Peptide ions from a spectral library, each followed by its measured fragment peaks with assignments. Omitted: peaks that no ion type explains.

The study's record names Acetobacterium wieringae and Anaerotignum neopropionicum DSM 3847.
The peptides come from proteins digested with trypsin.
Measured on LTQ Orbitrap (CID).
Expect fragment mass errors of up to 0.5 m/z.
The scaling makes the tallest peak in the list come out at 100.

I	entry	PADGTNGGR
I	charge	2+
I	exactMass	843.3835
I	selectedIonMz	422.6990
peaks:
- (141.0 16) (a2)
- (168.9 18) (b2)
- (232.2 4) (y2)
- (284.3 10) (b3)
- (323.3 12) (b4-H2O)
- (403.5 15) (y4)
- (413.6 53) (prec-H2O++)
- (561.4 28) (y6)
- (658.4 7) (y7-H2O)
- (676.2 100) (y7)
- (677.4 43) (y7 iso1)
- (747.5 32) (y8)
- (748.4 9) (y8 iso1)
Confidence: 0.99

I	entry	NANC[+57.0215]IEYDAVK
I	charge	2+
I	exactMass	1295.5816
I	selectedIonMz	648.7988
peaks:
- (186.0 7) (b2)
- (283.2 16) (b3-NH3)
- (300.2 8) (b3)
- (317.4 7) (y3)
- (432.3 19) (y4)
- (443.2 10) (b4-NH3)
- (460.2 20) (b4)
- (499.3 5) (y8++)
- (556.3 54) (y9++ or b5-NH3)
- (573.2 19) (b5)
- (591.7 15) (y10++)
- (595.4 39) (y5)
- (640.1 66) (prec-H2O++)
- (685.3 8) (b6-NH3)
- (702.3 10) (b6)
- (706.3 6) (y6-H2O)
- (724.4 78) (y6)
- (725.5 4) (y6 iso1)
- (819.4 4) (y7-H2O)
- (837.4 78) (y7)
- (848.4 8) (b7-NH3)
- (979.4 6) (y8-H2O)
- (980.3 15) (b8)
- (997.5 96) (y8)
- (1034.4 4) (b9-NH3)
- (1111.4 100) (y9)
- (1112.3 7) (y9 iso1)
- (1132.6 4) (b10-H2O)
- (1133.5 19) (b10-NH3)
Confidence: 0.99